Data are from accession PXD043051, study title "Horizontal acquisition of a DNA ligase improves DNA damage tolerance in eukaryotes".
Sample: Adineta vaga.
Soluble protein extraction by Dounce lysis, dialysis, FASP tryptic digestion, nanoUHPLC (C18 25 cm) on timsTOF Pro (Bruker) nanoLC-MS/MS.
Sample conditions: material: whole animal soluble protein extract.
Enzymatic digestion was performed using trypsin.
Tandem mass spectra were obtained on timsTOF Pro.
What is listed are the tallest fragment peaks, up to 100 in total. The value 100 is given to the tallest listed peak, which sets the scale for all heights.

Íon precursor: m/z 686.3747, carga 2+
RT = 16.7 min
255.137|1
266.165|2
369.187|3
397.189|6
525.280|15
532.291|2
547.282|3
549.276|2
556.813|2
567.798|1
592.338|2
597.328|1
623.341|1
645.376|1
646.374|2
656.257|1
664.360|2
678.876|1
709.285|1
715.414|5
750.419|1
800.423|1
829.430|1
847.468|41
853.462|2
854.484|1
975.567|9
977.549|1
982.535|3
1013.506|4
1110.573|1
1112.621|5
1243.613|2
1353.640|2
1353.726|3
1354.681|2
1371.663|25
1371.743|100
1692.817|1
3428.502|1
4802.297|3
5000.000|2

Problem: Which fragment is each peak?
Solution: y6 (750.419) | y7 (847.468) | y8 (975.567) | y9 (1112.621) | y9++ (556.813) | y10++ (592.338) | b4 (397.189) | b5 (525.280) | b9 (1013.506) | a4 (369.187) | parent (1371.743)

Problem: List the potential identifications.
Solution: TSAHKPYLDAIR (firm, 99%)

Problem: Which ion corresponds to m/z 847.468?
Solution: The peak at m/z 847.468 is y7: the last 7 residues (PYLDAIR), charge 1+.